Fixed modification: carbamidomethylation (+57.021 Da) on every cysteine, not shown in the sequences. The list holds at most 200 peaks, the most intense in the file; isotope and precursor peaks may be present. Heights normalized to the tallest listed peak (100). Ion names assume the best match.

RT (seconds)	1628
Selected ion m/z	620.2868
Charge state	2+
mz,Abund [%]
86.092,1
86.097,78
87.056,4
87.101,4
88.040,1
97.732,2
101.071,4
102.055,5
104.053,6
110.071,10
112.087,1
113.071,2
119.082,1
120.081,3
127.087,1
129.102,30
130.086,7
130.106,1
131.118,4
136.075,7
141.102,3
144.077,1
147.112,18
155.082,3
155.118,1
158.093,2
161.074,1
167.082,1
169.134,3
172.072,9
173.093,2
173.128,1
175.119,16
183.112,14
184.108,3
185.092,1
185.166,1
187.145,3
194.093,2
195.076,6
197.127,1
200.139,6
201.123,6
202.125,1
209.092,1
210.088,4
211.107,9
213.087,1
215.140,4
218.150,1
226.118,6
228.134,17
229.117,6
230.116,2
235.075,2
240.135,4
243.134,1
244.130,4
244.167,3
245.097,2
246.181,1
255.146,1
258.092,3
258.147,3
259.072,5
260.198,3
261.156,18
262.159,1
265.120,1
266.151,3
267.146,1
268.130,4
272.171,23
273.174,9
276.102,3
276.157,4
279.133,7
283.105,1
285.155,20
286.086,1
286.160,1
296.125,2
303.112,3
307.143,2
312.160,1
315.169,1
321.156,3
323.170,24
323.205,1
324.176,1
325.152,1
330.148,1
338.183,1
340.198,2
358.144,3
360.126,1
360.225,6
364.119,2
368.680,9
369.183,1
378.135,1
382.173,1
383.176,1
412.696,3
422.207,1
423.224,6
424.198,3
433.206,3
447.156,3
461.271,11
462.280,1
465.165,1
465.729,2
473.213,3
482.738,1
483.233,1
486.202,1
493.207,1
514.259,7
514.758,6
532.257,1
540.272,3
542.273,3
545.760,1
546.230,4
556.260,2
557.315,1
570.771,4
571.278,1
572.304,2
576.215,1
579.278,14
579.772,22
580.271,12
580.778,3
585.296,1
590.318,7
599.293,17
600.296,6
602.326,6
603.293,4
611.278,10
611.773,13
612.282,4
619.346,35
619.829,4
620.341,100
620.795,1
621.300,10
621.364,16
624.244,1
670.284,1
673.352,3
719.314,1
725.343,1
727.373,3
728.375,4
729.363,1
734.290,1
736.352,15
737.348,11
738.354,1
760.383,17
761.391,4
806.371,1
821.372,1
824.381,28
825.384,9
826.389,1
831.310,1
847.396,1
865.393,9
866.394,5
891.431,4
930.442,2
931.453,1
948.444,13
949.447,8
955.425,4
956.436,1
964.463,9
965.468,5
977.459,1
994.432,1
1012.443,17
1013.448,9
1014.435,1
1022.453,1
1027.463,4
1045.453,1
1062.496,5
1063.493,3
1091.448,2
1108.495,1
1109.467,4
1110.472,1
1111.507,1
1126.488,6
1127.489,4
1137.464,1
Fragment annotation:
* 147.112 = y1
* 261.156 = y2
* 360.225 = y3
* 461.271 = y4
* 590.318 = y5
* 824.381 = y7
* 412.696 = y7^2+
* 955.425 = y8
* 1012.443 = y9
* 1126.488 = y10
* 228.134 = b2
* 285.155 = b3
* 129.102 = y1-H2O
* 130.086 = y1-NH3
* 244.130 = y2-NH3
* 572.304 = y5-H2O
* 673.352 = y6-CH4SO
* 760.383 = y7-CH4SO
* 806.371 = y7-H2O
* 948.444 = y9-CH4SO
* 994.432 = y9-H2O
* 1109.467 = y10-NH3
* 211.107 = b2-NH3
* 267.146 = b3-H2O
* 268.130 = b3-NH3
* 486.202 = b5-NH3
* 200.139 = a2
* 611.278 = precursor-H2O^2+
* 611.773 = precursor-NH3^2+
* 258.092 = internal-GMS-H2O
* 276.102 = internal-GMS
* 303.112 = internal-NGM
* 315.169 = internal-TVN
* 364.119 = internal-SM[Oxidation]E
* 378.135 = internal-M[Oxidation]ET
* 465.165 = internal-SM[Oxidation]ET
* 86.097 = L/I immonium
* 87.056 = N immonium
* 102.055 = E immonium
* 104.053 = M immonium
* 87.101 = L/I immonium M+1
* 130.106 = y1-H2O M+1
* 262.159 = y2 M+1
* 286.160 = b3 M+1
* 761.391 = y7-CH4SO M+1
* 825.384 = y7 M+1
* 826.389 = y7 M+2
* 949.447 = y9-CH4SO M+1
* 956.436 = y8 M+1
* 1013.448 = y9 M+1
* 1110.472 = y10-NH3 M+1
* 1127.489 = y10 M+1
Leading candidate: INGMSM[Oxidation]ETVNK, probability 99%
Modified residues: oxidation on M6
Explained intensity: 39%
Neutral mass: 1238.559 Da
Order not fixed by the main ion series: S5-M6

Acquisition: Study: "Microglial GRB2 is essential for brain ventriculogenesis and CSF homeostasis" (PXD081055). The biological material was derived from Mus musculus. Protease for the digest: trypsin. MS/MS on Q Exactive Plus, fragmentation by HCD.